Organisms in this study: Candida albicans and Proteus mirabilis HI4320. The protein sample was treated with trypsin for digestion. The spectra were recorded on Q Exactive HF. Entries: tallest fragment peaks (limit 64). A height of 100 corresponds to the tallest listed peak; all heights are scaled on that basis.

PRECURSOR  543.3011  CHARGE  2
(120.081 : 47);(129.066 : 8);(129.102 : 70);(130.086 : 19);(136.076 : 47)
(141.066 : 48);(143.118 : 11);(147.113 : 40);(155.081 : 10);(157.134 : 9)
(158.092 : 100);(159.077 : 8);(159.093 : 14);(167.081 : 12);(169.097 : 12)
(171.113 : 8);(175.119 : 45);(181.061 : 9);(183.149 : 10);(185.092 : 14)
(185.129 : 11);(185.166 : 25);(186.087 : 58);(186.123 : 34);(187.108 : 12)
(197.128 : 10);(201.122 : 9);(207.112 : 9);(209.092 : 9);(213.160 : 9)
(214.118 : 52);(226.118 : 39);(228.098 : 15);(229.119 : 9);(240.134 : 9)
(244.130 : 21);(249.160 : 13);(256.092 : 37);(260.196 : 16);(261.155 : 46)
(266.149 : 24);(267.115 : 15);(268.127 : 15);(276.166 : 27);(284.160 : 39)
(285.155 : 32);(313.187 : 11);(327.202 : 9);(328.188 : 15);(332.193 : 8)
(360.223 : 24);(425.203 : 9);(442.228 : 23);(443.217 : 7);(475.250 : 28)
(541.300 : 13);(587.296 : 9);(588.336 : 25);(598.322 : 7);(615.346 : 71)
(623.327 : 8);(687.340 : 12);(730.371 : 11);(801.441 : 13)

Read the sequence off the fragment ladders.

A precursor at m/z 543.3011 with charge 2+ means a neutral mass of 1084.588 Da.

y-ion ladder, read starting at the C-terminus, from H2O plus a proton (19.018):
y1 147.113: +128.095 = K
y2 261.155: +114.042 = N
y3 360.223: +99.068 = V
y4 475.250: +115.027 = D
y5 588.336: +113.086 = L/I
y7 801.441: +213.105 = a gap consistent with G + R, or N + V
Step from the final y ion to the whole peptide (MH+): 284.15 = a gap consistent with Q + R

b series from the N-terminal end, starting value H+ (1.007):
b2 186.087: +185.080 = a gap consistent with A + N, or G + Q
b3 285.155: +99.068 = V

Together the steps give {185.080}V{213.105}LDVNK, with each open stretch written as its mass. I and L are not distinguished.

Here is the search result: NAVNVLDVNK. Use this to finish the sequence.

Gap 185.080 -> NA (185.080)
Gap 213.105 -> NV (213.111)
Peptide mass: 1084.588 Da (calculated).

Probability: 99%
Fragment matches: 158.092 (a2); 129.102 (y1-H2O); 186.087 (b2); 261.155 (y2); 147.113 (y1); 285.155 (b3); 475.250 (y4); 588.336 (y5); 360.223 (y3); 442.228 (int. NVLD); 244.130 (y2-NH3); 130.086 (y1-NH3); 328.188 (int. VLD); 268.127 (b3-NH3); 801.441 (y7); 313.187 (int. VNV); 327.202 (int. NVL)